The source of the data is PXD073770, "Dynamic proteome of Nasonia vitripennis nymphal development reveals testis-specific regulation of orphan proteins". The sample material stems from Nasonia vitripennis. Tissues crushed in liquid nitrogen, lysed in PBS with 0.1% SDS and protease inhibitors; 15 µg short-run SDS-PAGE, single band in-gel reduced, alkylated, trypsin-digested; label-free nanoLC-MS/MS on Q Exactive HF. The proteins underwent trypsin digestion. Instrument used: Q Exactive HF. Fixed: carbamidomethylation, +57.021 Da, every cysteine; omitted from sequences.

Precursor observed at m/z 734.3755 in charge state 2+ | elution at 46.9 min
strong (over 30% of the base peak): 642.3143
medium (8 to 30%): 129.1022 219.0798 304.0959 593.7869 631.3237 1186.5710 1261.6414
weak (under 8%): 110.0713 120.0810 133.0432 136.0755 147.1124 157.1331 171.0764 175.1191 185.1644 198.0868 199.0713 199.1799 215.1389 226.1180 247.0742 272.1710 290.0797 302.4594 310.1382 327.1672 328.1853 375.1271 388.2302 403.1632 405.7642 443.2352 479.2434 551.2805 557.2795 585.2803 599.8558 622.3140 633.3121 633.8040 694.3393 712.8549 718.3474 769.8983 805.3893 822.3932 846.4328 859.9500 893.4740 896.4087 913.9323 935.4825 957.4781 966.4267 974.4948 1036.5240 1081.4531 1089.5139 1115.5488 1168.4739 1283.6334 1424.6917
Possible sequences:
1. LAPPDQLTEDNVR	confident, 99%
Modifications: none; Calculated monoisotopic mass: 1466.7365 Da; Cleavages seen: 7 of 12; Observed mass: 1466.736 Da; Stretches of unproven order: L1-A2, L7-D10, N11-V12
What each peak is: 157.1331 = a2 | 175.1191 = y1 | 215.1389 = internal-LT | 310.1382 = internal-PPD | 388.2302 = y3 | 551.2805 = internal-PPDQL | 585.2803 = y10-NH3 2+ | 593.7869 = y10 2+ | 622.3140 = b6 | 633.3121 = y11-H2O 2+ | 633.8040 = y11-NH3 2+ | 642.3143 = y11 2+ | 846.4328 = y7 | 974.4948 = y8 | 1089.5139 = y9 | 1186.5710 = y10 | 1283.6334 = y11
Probably co-isolated: DMGACEIYPQTIQHNPNGR/3 at m/z 734.33, with 247.0742 = b2 | 304.0959 = b3 | 443.2352 = y4 | 557.2795 = y5 | 694.3393 = y6 | 822.3932 = y7 | 935.4825 = y8 | 1036.5240 = y9 | 1261.6414 = y11